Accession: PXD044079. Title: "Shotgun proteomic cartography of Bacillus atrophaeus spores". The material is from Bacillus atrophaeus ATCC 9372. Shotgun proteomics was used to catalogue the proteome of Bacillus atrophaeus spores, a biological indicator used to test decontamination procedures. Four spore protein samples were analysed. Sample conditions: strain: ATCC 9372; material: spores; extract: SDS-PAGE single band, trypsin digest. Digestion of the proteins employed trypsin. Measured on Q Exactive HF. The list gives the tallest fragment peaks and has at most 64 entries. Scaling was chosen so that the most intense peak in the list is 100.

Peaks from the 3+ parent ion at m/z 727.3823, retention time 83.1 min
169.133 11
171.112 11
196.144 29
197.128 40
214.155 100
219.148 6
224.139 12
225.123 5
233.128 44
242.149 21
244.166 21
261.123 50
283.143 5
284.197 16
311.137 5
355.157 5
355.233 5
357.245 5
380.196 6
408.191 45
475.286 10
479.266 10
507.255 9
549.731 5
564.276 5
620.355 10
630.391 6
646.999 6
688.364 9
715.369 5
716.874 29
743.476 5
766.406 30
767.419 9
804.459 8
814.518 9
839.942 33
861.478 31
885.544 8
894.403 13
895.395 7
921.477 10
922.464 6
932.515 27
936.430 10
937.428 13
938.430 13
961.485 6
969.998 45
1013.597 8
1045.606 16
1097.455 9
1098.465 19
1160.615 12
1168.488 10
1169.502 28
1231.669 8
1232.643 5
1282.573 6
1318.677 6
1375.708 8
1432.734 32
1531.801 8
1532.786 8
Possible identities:
1. QIPYFVGGSADLAGSNKTNIK (0.99)
Mods: none
Elemental formula: C97H154N26O31
Monoisotopic mass: 2179.1273 Da
Precursor error: -1.0 ppm
Protein match: Transketolase (BATR1942_06975, A0ABM5LWU4)
Position in protein: 370-390
Organism: Bacillus atrophaeus
Neutral mass: 2179.125 Da
Order taken from the database: Q1-I2, S15-K17, T18-K21
Ion assignments: 214.155 -> a(2) | 224.139 -> b(2)-H2O | 225.123 -> b(2)-NH3 | 233.128 -> internal PY-CO | 242.149 -> b(2) | 261.123 -> internal PY | 283.143 -> internal YF-CO | 311.137 -> internal YF | 408.191 -> internal PYF | 475.286 -> y(4) | 646.999 -> y(19)+++ | 688.364 -> y(14)++ | 716.874 -> y(15)++ | 766.406 -> y(16)++ | 804.459 -> y(7) | 839.942 -> y(17)++ | 861.478 -> y(8) | 921.477 -> y(18)++ | 932.515 -> y(9) | 961.485 -> y(19)-NH3++ | 969.998 -> y(19)++ | 1045.606 -> y(10) | 1160.615 -> y(11) | 1231.669 -> y(12) | 1318.677 -> y(13) | 1375.708 -> y(14) | 1432.734 -> y(15) | 1531.801 -> y(16)